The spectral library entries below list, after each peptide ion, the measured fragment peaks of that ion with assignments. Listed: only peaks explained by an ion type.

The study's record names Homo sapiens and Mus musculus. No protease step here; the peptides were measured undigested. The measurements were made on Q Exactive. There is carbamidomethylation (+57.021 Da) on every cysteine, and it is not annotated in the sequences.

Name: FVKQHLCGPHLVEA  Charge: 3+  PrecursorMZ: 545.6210
102.055 <4> imm. E
110.072 <6> imm. H
120.081 <25> imm. F
155.082 <2> int GP
201.087 <26> y2-H2O
201.123 <3> int VE-CO
219.098 <4> y2
219.149 <20> a2
229.118 <6> int VE
235.119 <3> int PH
247.144 <4> b2
612.359 <2> a5
640.356 <6> b5
725.446 <2> a6
753.440 <2> b6
1067.547 <3> b9
1176.609 <63> a10
1187.587 <3> b10-NH3
1204.605 <100> b10
1289.691 <16> a11
1299.664 <6> b11-H2O
1317.683 <27> b11
1388.762 <4> a12
1416.753 <8> b12
1545.789 <10> b13
Probability: 99%